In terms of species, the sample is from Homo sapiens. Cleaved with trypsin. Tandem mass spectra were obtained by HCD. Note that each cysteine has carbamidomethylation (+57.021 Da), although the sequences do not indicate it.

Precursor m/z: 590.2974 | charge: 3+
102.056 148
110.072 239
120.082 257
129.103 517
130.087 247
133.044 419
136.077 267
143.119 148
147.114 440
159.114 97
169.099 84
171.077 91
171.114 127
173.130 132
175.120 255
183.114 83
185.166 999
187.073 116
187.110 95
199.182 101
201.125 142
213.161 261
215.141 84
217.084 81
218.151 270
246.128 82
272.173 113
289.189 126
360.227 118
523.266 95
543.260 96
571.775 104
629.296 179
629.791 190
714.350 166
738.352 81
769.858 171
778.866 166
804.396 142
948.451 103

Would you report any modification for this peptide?
Yes. Present: deamidation on N6.

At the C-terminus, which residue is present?
K = lysine.

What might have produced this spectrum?
LVEGLN[+0.9840]GHNCSQVAAAK (confidence 0.99)

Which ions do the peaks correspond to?
102.056 = Imm-E; 110.072 = Imm-H; 129.103 = y1-H2O; 130.087 = y1-NH3; 133.044 = Imm-C(cam); 143.119 = internal-GL-CO; 147.114 = y1; 171.114 = internal-GL; 185.166 = a2; 187.073 = internal-EG; 201.125 = y2-NH3; 213.161 = b2; 218.151 = y2; 289.189 = y3; 360.227 = y4; 543.260 = y10++; 571.775 = y11++; 629.296 = y12++; 714.350 = y14++; 769.858 = y15-H2O++; 778.866 = y15++; 804.396 = b8-NH3

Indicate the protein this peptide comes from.
Inhibitor of Bruton tyrosine kinase (IBTK, Q9P2D0), residues 222 to 238.

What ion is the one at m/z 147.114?
The peak at m/z 147.114 comes from y1, that is, the last residue (K), charge 1+.